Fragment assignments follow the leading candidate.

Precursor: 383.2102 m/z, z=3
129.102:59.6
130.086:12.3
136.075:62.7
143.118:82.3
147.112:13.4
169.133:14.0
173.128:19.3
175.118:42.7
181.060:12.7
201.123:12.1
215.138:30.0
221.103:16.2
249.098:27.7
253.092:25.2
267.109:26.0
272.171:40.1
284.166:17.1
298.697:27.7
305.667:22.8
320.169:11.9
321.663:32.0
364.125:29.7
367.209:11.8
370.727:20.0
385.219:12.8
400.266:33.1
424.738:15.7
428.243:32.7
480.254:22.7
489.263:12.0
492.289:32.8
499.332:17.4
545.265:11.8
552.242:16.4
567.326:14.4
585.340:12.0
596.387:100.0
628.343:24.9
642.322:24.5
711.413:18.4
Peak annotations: 143.118 a2, 175.118 y1, 249.098 int(EH-H2O), 253.092 int(HD), 267.109 int(EH), 272.171 y2, 298.697 y5++, 400.266 y3, 424.738 y7++, 480.254 y8-H2O++, 489.263 y8++, 499.332 y4, 552.242 b5, 596.387 y5, 711.413 y6
Best candidate: GIEHDPVKPR - 99%
Modified residues: none; Formula: C50H82N16O15; Error: -5.0 ppm; Explained intensity: 47%; Bond coverage: 8 of 9; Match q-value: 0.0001; Source protein: DNA polymerase eta (POLH, Q9Y253); Position in protein: 304-313; Protein's organism: Homo sapiens; Measured neutral mass: 1146.609 Da

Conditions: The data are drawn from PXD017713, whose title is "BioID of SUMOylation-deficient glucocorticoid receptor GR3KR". The biological material was derived from Homo sapiens. The sample: strain: Flp-In 293 T-REx; material: cells; genotype: BirA*-GR3KR SUMOylation-deficient glucocorticoid receptor (K277,293,703R), tetracycline-inducible; treatment: dexamethasone; time: 6 h; extract: Strep-Tactin biotin pull-down. The sample was digested using trypsin. Setup: LTQ Orbitrap Elite, HCD.